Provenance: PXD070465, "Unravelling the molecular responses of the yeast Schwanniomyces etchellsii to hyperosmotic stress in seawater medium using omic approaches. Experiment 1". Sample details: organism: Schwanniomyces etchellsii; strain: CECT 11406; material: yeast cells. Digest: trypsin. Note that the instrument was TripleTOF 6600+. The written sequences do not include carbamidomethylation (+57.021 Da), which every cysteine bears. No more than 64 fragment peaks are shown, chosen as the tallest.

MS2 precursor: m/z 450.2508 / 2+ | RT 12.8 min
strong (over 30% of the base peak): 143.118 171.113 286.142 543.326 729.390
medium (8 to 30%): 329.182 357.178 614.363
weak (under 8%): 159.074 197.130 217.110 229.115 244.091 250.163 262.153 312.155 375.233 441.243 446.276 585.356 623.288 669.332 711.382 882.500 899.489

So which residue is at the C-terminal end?
R, that is, arginine.

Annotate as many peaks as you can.
143.118 a2
171.113 b2
262.153 y2
286.142 b3
329.182 a4
357.178 b4
375.233 y3
441.243 parent-H2O++
446.276 y4
543.326 y5
614.363 y6
711.382 y7-H2O
729.390 y7

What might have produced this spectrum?
GIDAPALSR - near certain

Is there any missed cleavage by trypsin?
Count: 0.

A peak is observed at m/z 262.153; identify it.
Assignment for m/z 262.153: y2, i.e. the last 2 residues (SR), charge 1+.

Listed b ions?
b2, b3 and b4.